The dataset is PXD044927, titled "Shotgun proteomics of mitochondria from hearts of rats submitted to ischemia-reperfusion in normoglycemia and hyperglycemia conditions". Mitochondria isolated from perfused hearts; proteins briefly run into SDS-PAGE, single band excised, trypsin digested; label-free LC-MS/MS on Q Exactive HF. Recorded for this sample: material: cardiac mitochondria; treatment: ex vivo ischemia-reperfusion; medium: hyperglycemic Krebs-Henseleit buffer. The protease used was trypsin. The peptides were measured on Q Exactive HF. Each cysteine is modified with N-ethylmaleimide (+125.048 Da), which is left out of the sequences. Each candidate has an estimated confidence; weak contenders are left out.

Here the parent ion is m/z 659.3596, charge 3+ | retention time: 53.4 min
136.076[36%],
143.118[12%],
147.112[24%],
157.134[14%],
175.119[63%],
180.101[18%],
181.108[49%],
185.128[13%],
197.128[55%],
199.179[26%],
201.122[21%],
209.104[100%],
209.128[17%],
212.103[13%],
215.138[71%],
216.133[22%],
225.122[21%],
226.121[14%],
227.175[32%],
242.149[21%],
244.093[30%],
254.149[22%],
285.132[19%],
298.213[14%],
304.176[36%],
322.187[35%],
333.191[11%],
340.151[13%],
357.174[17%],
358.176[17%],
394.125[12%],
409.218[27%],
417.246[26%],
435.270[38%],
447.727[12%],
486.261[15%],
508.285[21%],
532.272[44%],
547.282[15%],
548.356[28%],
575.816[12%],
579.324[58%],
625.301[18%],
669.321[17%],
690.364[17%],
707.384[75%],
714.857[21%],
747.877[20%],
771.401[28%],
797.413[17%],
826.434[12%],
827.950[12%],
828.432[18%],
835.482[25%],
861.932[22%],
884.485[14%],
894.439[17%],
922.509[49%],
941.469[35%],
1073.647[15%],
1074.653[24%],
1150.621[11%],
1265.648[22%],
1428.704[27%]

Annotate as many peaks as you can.
m/z 136.076: imm Y
m/z 157.134: int(AL-CO)
m/z 175.119: y1
m/z 181.108: a2
m/z 185.128: int(AL)
m/z 199.179: int(LI-CO)
m/z 201.122: int(LS)
m/z 209.104: b2
m/z 216.133: int(SK)
m/z 227.175: int(LI)
m/z 242.149: int(AVA)
m/z 298.213: int(ALI)
m/z 304.176: b3-H2O
m/z 322.187: b3
m/z 394.125: int(YDD)
m/z 409.218: y3
m/z 435.270: b4
m/z 508.285: y4
m/z 548.356: b5
m/z 575.816: y10++
m/z 579.324: y5
m/z 690.364: y6-NH3
m/z 707.384: y6
m/z 714.857: y12++
m/z 771.401: y13++
m/z 827.950: y14++
m/z 835.482: y7
m/z 884.485: y15++
m/z 922.509: y8
m/z 941.469: b8
m/z 1150.621: y10
m/z 1265.648: y11
m/z 1428.704: y12

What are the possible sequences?
HALIIYDDLSKQAVAYR - confident, 99%

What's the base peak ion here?
m/z 209.104 represents b2, namely the first 2 residues (HA), charge 1+.

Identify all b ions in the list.
b2, b3, b4, b5 and b8.

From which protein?
ATP synthase F(1) complex subunit alpha, mitochondrial (Atp5f1a, P15999), residues 306 to 322 (not unique: other genes encoding it, 1).